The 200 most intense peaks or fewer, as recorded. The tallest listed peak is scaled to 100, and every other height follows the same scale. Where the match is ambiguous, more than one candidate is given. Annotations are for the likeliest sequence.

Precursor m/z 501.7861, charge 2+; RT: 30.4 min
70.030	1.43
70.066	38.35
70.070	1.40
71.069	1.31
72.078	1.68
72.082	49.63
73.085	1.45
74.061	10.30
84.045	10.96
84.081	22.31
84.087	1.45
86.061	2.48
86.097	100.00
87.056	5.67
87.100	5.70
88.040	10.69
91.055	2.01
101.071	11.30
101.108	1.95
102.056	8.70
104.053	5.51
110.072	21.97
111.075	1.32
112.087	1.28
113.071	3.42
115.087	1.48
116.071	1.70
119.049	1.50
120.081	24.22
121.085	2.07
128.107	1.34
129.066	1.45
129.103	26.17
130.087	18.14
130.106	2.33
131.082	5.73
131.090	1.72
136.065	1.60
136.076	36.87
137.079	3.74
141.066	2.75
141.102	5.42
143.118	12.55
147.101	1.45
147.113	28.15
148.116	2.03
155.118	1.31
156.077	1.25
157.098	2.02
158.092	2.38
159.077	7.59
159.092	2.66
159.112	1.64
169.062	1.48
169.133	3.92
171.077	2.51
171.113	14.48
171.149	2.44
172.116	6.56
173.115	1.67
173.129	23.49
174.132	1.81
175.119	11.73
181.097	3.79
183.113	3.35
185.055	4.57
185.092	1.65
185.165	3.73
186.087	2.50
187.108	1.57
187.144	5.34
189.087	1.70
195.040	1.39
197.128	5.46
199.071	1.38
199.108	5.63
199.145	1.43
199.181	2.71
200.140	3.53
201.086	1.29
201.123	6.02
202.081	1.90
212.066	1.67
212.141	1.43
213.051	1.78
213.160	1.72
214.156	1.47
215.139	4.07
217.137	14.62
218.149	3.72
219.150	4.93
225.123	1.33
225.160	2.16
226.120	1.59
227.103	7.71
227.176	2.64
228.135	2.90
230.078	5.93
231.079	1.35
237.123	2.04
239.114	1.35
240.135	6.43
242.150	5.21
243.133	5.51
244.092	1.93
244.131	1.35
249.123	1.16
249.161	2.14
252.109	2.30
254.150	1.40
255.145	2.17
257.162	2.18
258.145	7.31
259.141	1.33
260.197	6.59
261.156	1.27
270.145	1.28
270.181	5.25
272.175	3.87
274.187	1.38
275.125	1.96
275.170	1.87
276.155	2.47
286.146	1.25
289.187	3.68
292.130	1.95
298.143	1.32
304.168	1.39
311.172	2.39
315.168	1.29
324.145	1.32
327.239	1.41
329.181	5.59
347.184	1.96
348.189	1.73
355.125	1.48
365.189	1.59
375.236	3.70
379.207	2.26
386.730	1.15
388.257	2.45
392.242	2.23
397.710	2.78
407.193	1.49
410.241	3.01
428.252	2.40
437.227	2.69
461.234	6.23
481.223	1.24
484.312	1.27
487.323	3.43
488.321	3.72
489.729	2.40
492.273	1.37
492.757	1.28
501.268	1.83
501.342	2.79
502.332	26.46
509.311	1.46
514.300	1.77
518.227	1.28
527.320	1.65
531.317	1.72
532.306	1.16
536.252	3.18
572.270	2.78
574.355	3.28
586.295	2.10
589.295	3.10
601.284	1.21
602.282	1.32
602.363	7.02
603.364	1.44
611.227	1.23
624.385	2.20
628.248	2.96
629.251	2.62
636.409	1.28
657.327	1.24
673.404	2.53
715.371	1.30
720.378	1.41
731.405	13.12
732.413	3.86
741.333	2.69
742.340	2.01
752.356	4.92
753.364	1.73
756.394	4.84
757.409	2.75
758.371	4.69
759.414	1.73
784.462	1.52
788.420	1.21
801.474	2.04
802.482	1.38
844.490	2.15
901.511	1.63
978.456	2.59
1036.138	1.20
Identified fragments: 72.08 -> imm(V); 73.09 -> imm(V) 13C; 74.06 -> a1; 84.05 -> imm(E-H2O); 86.10 -> imm(L/I); 87.06 -> imm(N); 87.10 -> imm(L/I) 13C; 102.06 -> imm(E); 112.09 -> imm(R-NH3); 131.08 -> a2; 141.07 -> b2-H2O; 158.09 -> y1-NH3; 159.08 -> b2; 175.12 -> y1; 254.15 -> b3-H2O; 257.16 -> y2-NH3; 274.19 -> y2; 311.17 -> internal NLT-H2O; 329.18 -> internal NLT; 375.24 -> y3; 428.25 -> internal NLTV; 488.32 -> y4; 602.36 -> y5; 603.36 -> y5 13C; 731.41 -> y6; 732.41 -> y6 13C; 844.49 -> y7; 901.51 -> y8
Proposed sequence: TGIENLTVR, firm, 99%
Mods: none; Backbone bonds with an ion: 8 of 8
Likely co-fragmented peptide: DNFHNLLK, charge 2, m/z 500.77; its peaks: 147.11 -> y1; 230.08 -> b2; 260.20 -> y2; 487.32 -> y4; 624.39 -> y5; 628.25 -> b5; 741.33 -> b6

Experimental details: Peptides were generated by digestion with trypsin. Precursors were fragmented using HCD.